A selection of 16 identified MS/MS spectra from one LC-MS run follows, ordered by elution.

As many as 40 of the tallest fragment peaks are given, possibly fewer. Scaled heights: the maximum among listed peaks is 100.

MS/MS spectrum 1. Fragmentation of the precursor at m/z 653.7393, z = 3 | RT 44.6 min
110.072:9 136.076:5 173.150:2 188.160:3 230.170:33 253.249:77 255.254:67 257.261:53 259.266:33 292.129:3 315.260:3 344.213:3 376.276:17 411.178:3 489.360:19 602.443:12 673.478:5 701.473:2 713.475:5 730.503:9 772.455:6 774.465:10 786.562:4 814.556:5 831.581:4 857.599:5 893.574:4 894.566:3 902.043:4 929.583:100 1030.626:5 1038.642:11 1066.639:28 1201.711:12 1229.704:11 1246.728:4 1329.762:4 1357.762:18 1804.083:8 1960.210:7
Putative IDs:
  [+229.1629]-NK[+229.1629]LDHYQILK[+229.1629] (0.99)
Backbone bonds with an ion: 9 of 9
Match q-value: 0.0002
Peak labels:
110.072 9 Imm-H
136.076 5 Imm-Y
173.150 2 unassigned
188.160 3 unassigned
230.170 33 tag ion
253.249 77 unassigned
255.254 67 unassigned
257.261 53 unassigned
259.266 33 unassigned
292.129 3 int YQ
315.260 3 unassigned
344.213 3 b1
376.276 17 y1
411.178 3 unassigned
489.360 19 y2
602.443 12 y3
673.478 5 a2
701.473 2 b2
713.475 5 y4-NH3
730.503 9 y4
772.455 6 unassigned
774.465 10 unassigned
786.562 4 a3
814.556 5 b3
831.581 4 unassigned
857.599 5 unassigned
893.574 4 y5
894.566 3 unassigned
902.043 4 unassigned
929.583 100 b4
1030.626 5 y6
1038.642 11 a5
1066.639 28 b5
1201.711 12 a6
1229.704 11 b6
1246.728 4 unassigned
1329.762 4 a7
1357.762 18 b7
1804.083 8 unassigned
1960.210 7 unassigned

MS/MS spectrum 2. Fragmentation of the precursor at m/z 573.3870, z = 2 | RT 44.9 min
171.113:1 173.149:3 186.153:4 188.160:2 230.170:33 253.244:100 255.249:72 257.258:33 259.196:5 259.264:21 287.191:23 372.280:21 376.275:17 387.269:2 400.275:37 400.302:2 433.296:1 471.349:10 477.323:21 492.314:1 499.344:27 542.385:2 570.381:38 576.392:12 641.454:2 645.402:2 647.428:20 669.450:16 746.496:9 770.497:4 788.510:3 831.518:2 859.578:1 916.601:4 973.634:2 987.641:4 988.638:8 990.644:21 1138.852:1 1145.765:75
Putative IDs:
  [+229.1629]-GLVAVTK[+229.1629] (0.99)
Backbone bonds with an ion: 6 of 6
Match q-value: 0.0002
Peak labels:
171.113 1 unassigned
173.149 3 unassigned
186.153 4 unassigned
188.160 2 unassigned
230.170 33 tag ion
253.244 100 unassigned
255.249 72 unassigned
257.258 33 unassigned
259.196 5 a1
259.264 21 unassigned
287.191 23 b1
372.280 21 a2
376.275 17 y1
387.269 2 unassigned
400.275 37 b2
400.302 2 unassigned
433.296 1 unassigned
471.349 10 a3
477.323 21 y2
492.314 1 unassigned
499.344 27 b3
542.385 2 a4
570.381 38 b4
576.392 12 y3
641.454 2 a5
645.402 2 unassigned
647.428 20 y4
669.450 16 b5
746.496 9 y5
770.497 4 b6
788.510 3 unassigned
831.518 2 unassigned
859.578 1 y6
916.601 4 unassigned
973.634 2 unassigned
987.641 4 unassigned
988.638 8 unassigned
990.644 21 unassigned
1138.852 1 unassigned
1145.765 75 precursor

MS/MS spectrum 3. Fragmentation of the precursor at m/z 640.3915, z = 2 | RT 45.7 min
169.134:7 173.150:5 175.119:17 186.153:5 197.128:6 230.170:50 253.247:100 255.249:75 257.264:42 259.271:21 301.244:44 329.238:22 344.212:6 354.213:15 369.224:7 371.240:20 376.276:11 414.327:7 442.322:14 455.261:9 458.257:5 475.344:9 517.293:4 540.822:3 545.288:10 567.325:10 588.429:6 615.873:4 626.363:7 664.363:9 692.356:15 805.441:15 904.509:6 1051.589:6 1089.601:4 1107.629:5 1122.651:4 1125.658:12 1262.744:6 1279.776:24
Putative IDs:
  [+229.1629]-NNSFLVK[+229.1629] (0.90)
Backbone bonds with an ion: 6 of 6
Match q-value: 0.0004
Peak labels:
169.134 7 unassigned
173.150 5 unassigned
175.119 17 unassigned
186.153 5 unassigned
197.128 6 unassigned
230.170 50 tag ion
253.247 100 unassigned
255.249 75 unassigned
257.264 42 unassigned
259.271 21 unassigned
301.244 44 unassigned
329.238 22 unassigned
344.212 6 b1
354.213 15 unassigned
369.224 7 unassigned
371.240 20 unassigned
376.276 11 y1
414.327 7 unassigned
442.322 14 unassigned
455.261 9 unassigned
458.257 5 b2
475.344 9 y2
517.293 4 a3
540.822 3 unassigned
545.288 10 b3
567.325 10 unassigned
588.429 6 y3
615.873 4 unassigned
626.363 7 unassigned
664.363 9 a4
692.356 15 b4
805.441 15 b5
904.509 6 b6
1051.589 6 unassigned
1089.601 4 unassigned
1107.629 5 unassigned
1122.651 4 unassigned
1125.658 12 unassigned
1262.744 6 unassigned
1279.776 24 precursor

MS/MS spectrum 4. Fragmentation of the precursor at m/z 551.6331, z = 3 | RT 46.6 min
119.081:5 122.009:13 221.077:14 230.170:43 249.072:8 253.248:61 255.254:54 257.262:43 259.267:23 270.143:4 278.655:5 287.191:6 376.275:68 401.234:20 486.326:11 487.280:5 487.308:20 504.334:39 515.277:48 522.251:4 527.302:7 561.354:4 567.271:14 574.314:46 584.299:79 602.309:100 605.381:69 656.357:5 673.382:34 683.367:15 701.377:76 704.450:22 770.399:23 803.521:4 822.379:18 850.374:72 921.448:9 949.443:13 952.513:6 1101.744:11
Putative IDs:
  [+229.1629]-GNNSVC[+45.9877]VVTQK[+229.1629] (0.90)
Peak labels:
119.081 5 unassigned
122.009 13 unassigned
221.077 14 int VC[+45.9877]-CO
230.170 43 tag ion
249.072 8 int VC[+45.9877]
253.248 61 unassigned
255.254 54 unassigned
257.262 43 unassigned
259.267 23 unassigned
270.143 4 unassigned
278.655 5 unassigned
287.191 6 b1
376.275 68 y1
401.234 20 b2
486.326 11 y2-H2O
487.280 5 a3
487.308 20 y2-NH3
504.334 39 y2
515.277 48 b3
522.251 4 unassigned
527.302 7 unassigned
561.354 4 unassigned
567.271 14 unassigned
574.314 46 a4
584.299 79 b4-H2O
602.309 100 b4
605.381 69 y3
656.357 5 unassigned
673.382 34 a5
683.367 15 b5-H2O
701.377 76 b5
704.450 22 y4
770.399 23 unassigned
803.521 4 y5
822.379 18 a6
850.374 72 b6
921.448 9 a7
949.443 13 b7
952.513 6 y6
1101.744 11 unassigned

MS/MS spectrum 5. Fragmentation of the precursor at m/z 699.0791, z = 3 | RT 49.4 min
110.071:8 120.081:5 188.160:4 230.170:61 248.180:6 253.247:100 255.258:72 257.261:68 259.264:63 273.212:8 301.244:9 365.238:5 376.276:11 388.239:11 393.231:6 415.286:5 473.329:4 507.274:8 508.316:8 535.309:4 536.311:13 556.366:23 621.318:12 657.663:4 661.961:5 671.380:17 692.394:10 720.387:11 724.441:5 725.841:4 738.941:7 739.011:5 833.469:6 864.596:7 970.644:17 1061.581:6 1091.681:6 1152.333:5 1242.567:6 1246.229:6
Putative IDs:
  [+229.1629]-YNNVLLDGK[+229.1629]PM[+15.9949]K[+229.1629] (0.90)
Backbone bonds with an ion: 7 of 11
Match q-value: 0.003
Peak labels:
110.071 8 unassigned
120.081 5 unassigned
188.160 4 unassigned
230.170 61 tag ion
248.180 6 unassigned
253.247 100 unassigned
255.258 72 unassigned
257.261 68 unassigned
259.264 63 unassigned
273.212 8 unassigned
301.244 9 unassigned
365.238 5 a1
376.276 11 y1
388.239 11 unassigned
393.231 6 b1
415.286 5 unassigned
473.329 4 unassigned
507.274 8 b2
508.316 8 unassigned
535.309 4 unassigned
536.311 13 unassigned
556.366 23 y3-CH4SO
621.318 12 b3
657.663 4 unassigned
661.961 5 unassigned
671.380 17 unassigned
692.394 10 a4
720.387 11 b4
724.441 5 unassigned
725.841 4 unassigned
738.941 7 unassigned
739.011 5 unassigned
833.469 6 b5
864.596 7 unassigned
970.644 17 y5-CH4SO
1061.581 6 b7
1091.681 6 unassigned
1152.333 5 unassigned
1242.567 6 unassigned
1246.229 6 unassigned

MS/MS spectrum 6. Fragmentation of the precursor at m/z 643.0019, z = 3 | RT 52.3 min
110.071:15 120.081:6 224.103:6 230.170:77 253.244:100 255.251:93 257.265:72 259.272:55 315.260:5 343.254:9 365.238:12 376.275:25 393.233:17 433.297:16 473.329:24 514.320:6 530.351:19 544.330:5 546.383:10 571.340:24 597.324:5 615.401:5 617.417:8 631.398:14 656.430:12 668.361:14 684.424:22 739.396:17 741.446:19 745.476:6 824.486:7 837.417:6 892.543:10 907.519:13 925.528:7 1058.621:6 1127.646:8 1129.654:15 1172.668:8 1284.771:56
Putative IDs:
  [+229.1629]-LNGGLGTTM[+15.9949]GC[+45.9877]TGPK[+229.1629] (0.90)
Peak labels:
110.071 15 unassigned
120.081 6 unassigned
224.103 6 unassigned
230.170 77 tag ion
253.244 100 unassigned
255.251 93 unassigned
257.265 72 unassigned
259.272 55 unassigned
315.260 5 a1
343.254 9 b1
365.238 12 unassigned
376.275 25 y1
393.233 17 unassigned
433.297 16 unassigned
473.329 24 y2
514.320 6 b3
530.351 19 y3
544.330 5 unassigned
546.383 10 unassigned
571.340 24 b4
597.324 5 unassigned
615.401 5 unassigned
617.417 8 unassigned
631.398 14 y4
656.430 12 a5
668.361 14 unassigned
684.424 22 b5
739.396 17 unassigned
741.446 19 b6
745.476 6 unassigned
824.486 7 b7-H2O
837.417 6 y6
892.543 10 unassigned
907.519 13 unassigned
925.528 7 b8-H2O
1058.621 6 unassigned
1127.646 8 unassigned
1129.654 15 unassigned
1172.668 8 unassigned
1284.771 56 unassigned

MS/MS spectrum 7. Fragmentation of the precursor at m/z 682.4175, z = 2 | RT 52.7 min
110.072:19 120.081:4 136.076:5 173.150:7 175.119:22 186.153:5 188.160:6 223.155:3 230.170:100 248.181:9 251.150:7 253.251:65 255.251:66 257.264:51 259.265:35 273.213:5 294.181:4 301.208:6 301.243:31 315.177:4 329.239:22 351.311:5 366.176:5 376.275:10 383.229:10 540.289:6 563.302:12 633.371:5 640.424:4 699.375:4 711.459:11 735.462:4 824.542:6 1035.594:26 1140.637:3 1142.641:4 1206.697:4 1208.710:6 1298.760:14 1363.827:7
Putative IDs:
  [+229.1629]-VPTLAIHLDR (0.99)
Backbone bonds with an ion: 5 of 9
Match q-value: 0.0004
Peak labels:
110.072 19 Imm-H
120.081 4 unassigned
136.076 5 unassigned
173.150 7 unassigned
175.119 22 y1
186.153 5 unassigned
188.160 6 unassigned
223.155 3 unassigned
230.170 100 tag ion
248.181 9 unassigned
251.150 7 unassigned
253.251 65 unassigned
255.251 66 unassigned
257.264 51 unassigned
259.265 35 unassigned
273.213 5 unassigned
294.181 4 unassigned
301.208 6 unassigned
301.243 31 a1
315.177 4 unassigned
329.239 22 b1
351.311 5 unassigned
366.176 5 int HLD
376.275 10 unassigned
383.229 10 int PTLA
540.289 6 y4
563.302 12 unassigned
633.371 5 int PTLAIH
640.424 4 b4
699.375 4 unassigned
711.459 11 b5
735.462 4 unassigned
824.542 6 b6
1035.594 26 y9
1140.637 3 unassigned
1142.641 4 unassigned
1206.697 4 unassigned
1208.710 6 unassigned
1298.760 14 unassigned
1363.827 7 precursor

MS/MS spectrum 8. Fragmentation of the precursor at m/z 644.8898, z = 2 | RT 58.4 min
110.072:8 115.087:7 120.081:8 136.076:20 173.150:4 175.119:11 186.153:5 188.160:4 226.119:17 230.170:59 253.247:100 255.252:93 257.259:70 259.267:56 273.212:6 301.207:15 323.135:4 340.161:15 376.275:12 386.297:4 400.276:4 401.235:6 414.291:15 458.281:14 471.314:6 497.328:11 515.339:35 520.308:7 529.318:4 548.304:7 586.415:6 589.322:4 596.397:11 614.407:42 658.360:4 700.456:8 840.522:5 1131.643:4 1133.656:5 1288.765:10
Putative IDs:
  [+229.1629]-LDMPGLGK[+229.1629] (0.90)
Backbone bonds with an ion: 3 of 7
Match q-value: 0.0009
Peak labels:
110.072 8 unassigned
115.087 7 unassigned
120.081 8 unassigned
136.076 20 unassigned
173.150 4 unassigned
175.119 11 unassigned
186.153 5 unassigned
188.160 4 unassigned
226.119 17 unassigned
230.170 59 tag ion
253.247 100 unassigned
255.252 93 unassigned
257.259 70 unassigned
259.267 56 unassigned
273.212 6 unassigned
301.207 15 unassigned
323.135 4 unassigned
340.161 15 unassigned
376.275 12 y1
386.297 4 unassigned
400.276 4 unassigned
401.235 6 unassigned
414.291 15 unassigned
458.281 14 b2
471.314 6 unassigned
497.328 11 unassigned
515.339 35 unassigned
520.308 7 unassigned
529.318 4 unassigned
548.304 7 unassigned
586.415 6 unassigned
589.322 4 b3
596.397 11 unassigned
614.407 42 unassigned
658.360 4 unassigned
700.456 8 y5
840.522 5 unassigned
1131.643 4 unassigned
1133.656 5 unassigned
1288.765 10 precursor

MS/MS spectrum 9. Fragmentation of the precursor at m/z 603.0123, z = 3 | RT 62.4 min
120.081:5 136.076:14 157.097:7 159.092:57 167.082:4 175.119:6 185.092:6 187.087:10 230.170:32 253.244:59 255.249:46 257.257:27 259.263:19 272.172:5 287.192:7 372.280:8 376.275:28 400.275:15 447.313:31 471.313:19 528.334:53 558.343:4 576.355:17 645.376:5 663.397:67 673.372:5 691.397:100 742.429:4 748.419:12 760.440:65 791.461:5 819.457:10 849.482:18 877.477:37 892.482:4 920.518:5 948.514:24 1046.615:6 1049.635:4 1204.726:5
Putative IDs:
  [+229.1629]-GLAGYWAVPSEAK[+229.1629] (0.99)
Backbone bonds with an ion: 11 of 12
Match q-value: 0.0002
Peak labels:
120.081 5 unassigned
136.076 14 Imm-Y
157.097 7 int PS-CO
159.092 57 Imm-W
167.082 4 int PS-H2O
175.119 6 unassigned
185.092 6 int PS
187.087 10 unassigned
230.170 32 tag ion
253.244 59 unassigned
255.249 46 unassigned
257.257 27 unassigned
259.263 19 unassigned
272.172 5 unassigned
287.192 7 b1
372.280 8 a2
376.275 28 y1
400.275 15 b2
447.313 31 y2
471.313 19 b3
528.334 53 b4
558.343 4 y3-H2O
576.355 17 y3
645.376 5 y4-H2O
663.397 67 unassigned
673.372 5 unassigned
691.397 100 b5
742.429 4 y5-H2O
748.419 12 unassigned
760.440 65 y5
791.461 5 unassigned
819.457 10 unassigned
849.482 18 a6
877.477 37 b6
892.482 4 unassigned
920.518 5 a7
948.514 24 b7
1046.615 6 unassigned
1049.635 4 unassigned
1204.726 5 unassigned

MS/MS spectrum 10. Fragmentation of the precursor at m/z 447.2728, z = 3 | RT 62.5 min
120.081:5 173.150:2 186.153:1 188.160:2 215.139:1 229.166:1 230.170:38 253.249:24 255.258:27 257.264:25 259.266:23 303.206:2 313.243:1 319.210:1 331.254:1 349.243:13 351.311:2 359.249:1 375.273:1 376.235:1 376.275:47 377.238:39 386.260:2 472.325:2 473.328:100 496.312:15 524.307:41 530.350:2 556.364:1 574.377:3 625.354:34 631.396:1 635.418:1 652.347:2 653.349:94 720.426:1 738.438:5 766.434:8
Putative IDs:
  [+229.1629]-FFEITPK[+229.1629] (0.99)
Backbone bonds with an ion: 6 of 6
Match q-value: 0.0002
Peak labels:
120.081 5 Imm-F
173.150 2 unassigned
186.153 1 unassigned
188.160 2 unassigned
215.139 1 int IT
229.166 1 unassigned
230.170 38 tag ion
253.249 24 unassigned
255.258 27 unassigned
257.264 25 unassigned
259.266 23 unassigned
303.206 2 unassigned
313.243 1 unassigned
319.210 1 unassigned
331.254 1 unassigned
349.243 13 a1
351.311 2 unassigned
359.249 1 y1-NH3
375.273 1 unassigned
376.235 1 unassigned
376.275 47 y1
377.238 39 b1
386.260 2 unassigned
472.325 2 unassigned
473.328 100 y2
496.312 15 a2
524.307 41 b2
530.350 2 unassigned
556.364 1 y3-H2O
574.377 3 y3
625.354 34 a3
631.396 1 unassigned
635.418 1 unassigned
652.347 2 unassigned
653.349 94 b3
720.426 1 unassigned
738.438 5 a4
766.434 8 b4

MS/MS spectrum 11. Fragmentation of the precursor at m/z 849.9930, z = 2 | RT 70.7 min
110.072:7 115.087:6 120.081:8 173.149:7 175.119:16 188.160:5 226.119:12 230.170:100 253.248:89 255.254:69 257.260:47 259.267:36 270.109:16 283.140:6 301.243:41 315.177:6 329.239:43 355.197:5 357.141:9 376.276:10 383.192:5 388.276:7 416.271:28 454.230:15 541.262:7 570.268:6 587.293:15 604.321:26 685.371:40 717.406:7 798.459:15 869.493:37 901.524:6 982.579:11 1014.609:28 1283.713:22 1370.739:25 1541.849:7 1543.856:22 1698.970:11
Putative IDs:
  [+229.1629]-VSPGDIAIIPQGFR (0.99)
Backbone bonds with an ion: 8 of 13
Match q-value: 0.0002
Peak labels:
110.072 7 unassigned
115.087 6 unassigned
120.081 8 Imm-F
173.149 7 unassigned
175.119 16 y1
188.160 5 unassigned
226.119 12 int PQ
230.170 100 tag ion
253.248 89 unassigned
255.254 69 unassigned
257.260 47 unassigned
259.267 36 unassigned
270.109 16 int PGD
283.140 6 int PQG
301.243 41 a1
315.177 6 unassigned
329.239 43 b1
355.197 5 unassigned
357.141 9 int SPGD
376.276 10 unassigned
383.192 5 int PGDI
388.276 7 a2
416.271 28 b2
454.230 15 int PGDIA
541.262 7 unassigned
570.268 6 unassigned
587.293 15 y5-NH3
604.321 26 y5
685.371 40 b5
717.406 7 y6
798.459 15 b6
869.493 37 b7
901.524 6 y8
982.579 11 b8
1014.609 28 y9
1283.713 22 y12
1370.739 25 y13
1541.849 7 unassigned
1543.856 22 unassigned
1698.970 11 precursor

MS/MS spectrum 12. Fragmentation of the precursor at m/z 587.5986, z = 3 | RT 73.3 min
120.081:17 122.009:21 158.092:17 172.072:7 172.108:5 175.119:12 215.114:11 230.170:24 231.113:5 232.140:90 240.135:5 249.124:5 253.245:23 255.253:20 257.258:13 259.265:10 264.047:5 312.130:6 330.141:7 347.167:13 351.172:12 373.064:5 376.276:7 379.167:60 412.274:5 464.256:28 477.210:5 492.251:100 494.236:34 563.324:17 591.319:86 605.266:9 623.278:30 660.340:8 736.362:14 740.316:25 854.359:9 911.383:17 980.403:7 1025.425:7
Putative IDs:
  [+229.1629]-C[+45.9877]LVC[+45.9877]NGNLEFDGR (0.90)
Peak labels:
120.081 17 Imm-F
122.009 21 unassigned
158.092 17 y1-NH3
172.072 7 int NG
172.108 5 unassigned
175.119 12 y1
215.114 11 y2-NH3
230.170 24 tag ion
231.113 5 unassigned
232.140 90 y2
240.135 5 unassigned
249.124 5 unassigned
253.245 23 unassigned
255.253 20 unassigned
257.258 13 unassigned
259.265 10 unassigned
264.047 5 int C[+45.9877]N
312.130 6 unassigned
330.141 7 y3-NH3
347.167 13 y3
351.172 12 a1
373.064 5 unassigned
376.276 7 unassigned
379.167 60 b1
412.274 5 unassigned
464.256 28 a2
477.210 5 y4-NH3
492.251 100 b2
494.236 34 y4
563.324 17 a3
591.319 86 b3
605.266 9 y5-H2O
623.278 30 y5
660.340 8 unassigned
736.362 14 y6
740.316 25 b4
854.359 9 b5
911.383 17 b6
980.403 7 unassigned
1025.425 7 b7

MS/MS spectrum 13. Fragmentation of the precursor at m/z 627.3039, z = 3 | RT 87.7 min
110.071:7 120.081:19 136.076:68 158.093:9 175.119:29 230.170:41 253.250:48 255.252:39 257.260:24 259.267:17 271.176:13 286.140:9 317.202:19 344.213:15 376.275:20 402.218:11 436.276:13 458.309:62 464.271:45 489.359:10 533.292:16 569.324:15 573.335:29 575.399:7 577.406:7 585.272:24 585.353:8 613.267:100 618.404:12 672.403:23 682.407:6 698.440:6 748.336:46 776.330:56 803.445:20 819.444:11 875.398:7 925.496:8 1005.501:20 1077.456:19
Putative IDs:
  [+229.1629]-SFC[+45.9877]YVSDMVDGLIR (0.90)
Peak labels:
110.071 7 unassigned
120.081 19 Imm-F
136.076 68 Imm-Y
158.093 9 y1-NH3
175.119 29 y1
230.170 41 tag ion
253.250 48 unassigned
255.252 39 unassigned
257.260 24 unassigned
259.267 17 unassigned
271.176 13 y2-NH3
286.140 9 int DGL
317.202 19 b1
344.213 15 unassigned
376.275 20 unassigned
402.218 11 unassigned
436.276 13 a2
458.309 62 y4
464.271 45 b2
489.359 10 unassigned
533.292 16 unassigned
569.324 15 unassigned
573.335 29 y5
575.399 7 unassigned
577.406 7 unassigned
585.272 24 a3
585.353 8 unassigned
613.267 100 b3
618.404 12 unassigned
672.403 23 y6
682.407 6 unassigned
698.440 6 unassigned
748.336 46 a4
776.330 56 b4
803.445 20 y7
819.444 11 unassigned
875.398 7 b5
925.496 8 unassigned
1005.501 20 y9
1077.456 19 b7

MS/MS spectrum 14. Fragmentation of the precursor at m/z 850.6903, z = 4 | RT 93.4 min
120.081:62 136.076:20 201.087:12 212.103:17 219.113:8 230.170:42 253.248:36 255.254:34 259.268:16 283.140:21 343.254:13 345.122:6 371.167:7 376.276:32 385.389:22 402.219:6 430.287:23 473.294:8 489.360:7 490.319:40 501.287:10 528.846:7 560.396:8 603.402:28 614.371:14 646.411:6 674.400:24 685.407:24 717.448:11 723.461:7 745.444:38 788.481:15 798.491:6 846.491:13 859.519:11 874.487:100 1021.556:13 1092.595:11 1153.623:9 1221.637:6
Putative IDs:
  [+229.1629]-LSPFAEFAESGDSNPNALGLYMANALNK[+229.1629] (0.99)
Backbone bonds with an ion: 13 of 27
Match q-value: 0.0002
Peak labels:
120.081 62 Imm-F
136.076 20 Imm-Y
201.087 12 int AE
212.103 17 int NP
219.113 8 int FA
230.170 42 tag ion
253.248 36 unassigned
255.254 34 unassigned
259.268 16 unassigned
283.140 21 int PNA
343.254 13 b1
345.122 6 unassigned
371.167 7 unassigned
376.276 32 y1
385.389 22 unassigned
402.219 6 unassigned
430.287 23 b2
473.294 8 y2-NH3
489.360 7 unassigned
490.319 40 y2
501.287 10 unassigned
528.846 7 unassigned
560.396 8 unassigned
603.402 28 y3
614.371 14 unassigned
646.411 6 unassigned
674.400 24 unassigned
685.407 24 unassigned
717.448 11 a5
723.461 7 unassigned
745.444 38 b5
788.481 15 y5
798.491 6 unassigned
846.491 13 a6
859.519 11 y6
874.487 100 b6
1021.556 13 b7
1092.595 11 b8
1153.623 9 y8
1221.637 6 b9

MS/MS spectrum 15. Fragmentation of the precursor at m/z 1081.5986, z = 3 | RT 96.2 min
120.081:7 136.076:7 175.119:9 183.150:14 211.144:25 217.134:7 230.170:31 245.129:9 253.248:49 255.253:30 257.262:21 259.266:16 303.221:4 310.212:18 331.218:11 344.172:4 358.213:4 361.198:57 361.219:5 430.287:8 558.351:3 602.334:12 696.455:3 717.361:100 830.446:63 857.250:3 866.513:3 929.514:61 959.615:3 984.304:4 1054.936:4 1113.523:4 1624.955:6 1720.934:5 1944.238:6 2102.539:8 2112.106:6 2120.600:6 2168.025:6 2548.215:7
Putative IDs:
  [+229.1629]-TVGDDIVPLVMPFIEENITK[+229.1629]PDWR (0.90)
Backbone bonds with an ion: 8 of 23
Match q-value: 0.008
Peak labels:
120.081 7 Imm-F
136.076 7 unassigned
175.119 9 y1
183.150 14 int PL-CO
211.144 25 int PL
217.134 7 int PF-CO
230.170 31 tag ion
245.129 9 int PF
253.248 49 unassigned
255.253 30 unassigned
257.262 21 unassigned
259.266 16 unassigned
303.221 4 a1
310.212 18 int IVP
331.218 11 b1
344.172 4 y2-NH3
358.213 4 int PFI
361.198 57 y2
361.219 5 unassigned
430.287 8 b2
558.351 3 unassigned
602.334 12 b4
696.455 3 unassigned
717.361 100 b5
830.446 63 b6
857.250 3 unassigned
866.513 3 unassigned
929.514 61 b7
959.615 3 unassigned
984.304 4 unassigned
1054.936 4 unassigned
1113.523 4 unassigned
1624.955 6 unassigned
1720.934 5 unassigned
1944.238 6 unassigned
2102.539 8 unassigned
2112.106 6 unassigned
2120.600 6 unassigned
2168.025 6 unassigned
2548.215 7 unassigned

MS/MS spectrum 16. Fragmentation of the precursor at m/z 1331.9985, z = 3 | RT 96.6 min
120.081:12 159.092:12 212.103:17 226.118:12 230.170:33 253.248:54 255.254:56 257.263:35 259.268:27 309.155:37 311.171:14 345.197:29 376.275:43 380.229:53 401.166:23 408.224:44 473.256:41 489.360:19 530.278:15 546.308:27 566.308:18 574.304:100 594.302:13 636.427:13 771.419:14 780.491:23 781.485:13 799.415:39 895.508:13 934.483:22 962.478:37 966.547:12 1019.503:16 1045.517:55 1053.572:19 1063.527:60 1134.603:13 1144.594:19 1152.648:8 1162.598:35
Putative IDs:
  [+229.1629]-DQTPQYTVPPNVWFGSFPTSDFTVSADGSFLK[+229.1629] (0.90)
Backbone bonds with an ion: 14 of 31
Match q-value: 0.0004
Peak labels:
120.081 12 Imm-F
159.092 12 Imm-W
212.103 17 int PN
226.118 12 int PQ
230.170 33 tag ion
253.248 54 unassigned
255.254 56 unassigned
257.263 35 unassigned
259.268 27 unassigned
309.155 37 int PPN
311.171 14 int PNV
345.197 29 b1
376.275 43 y1
380.229 53 unassigned
401.166 23 int PTSD
408.224 44 int VPPN
473.256 41 b2
489.360 19 y2
530.278 15 unassigned
546.308 27 a3
566.308 18 unassigned
574.304 100 b3
594.302 13 int PPNVW
636.427 13 y3
771.419 14 a5
780.491 23 unassigned
781.485 13 unassigned
799.415 39 b5
895.508 13 y6
934.483 22 a6
962.478 37 b6
966.547 12 y7
1019.503 16 unassigned
1045.517 55 b7-H2O
1053.572 19 y8
1063.527 60 b7
1134.603 13 a8
1144.594 19 unassigned
1152.648 8 y9
1162.598 35 b8

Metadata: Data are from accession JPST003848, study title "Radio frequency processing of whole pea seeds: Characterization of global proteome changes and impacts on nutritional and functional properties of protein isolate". This sample is of Lathyrus oleraceus subsp. oleraceus origin. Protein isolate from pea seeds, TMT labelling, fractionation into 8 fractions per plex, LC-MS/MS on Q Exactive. Sample conditions: material: seed protein isolate. Digestion was done with trypsin. MS used: Q Exactive.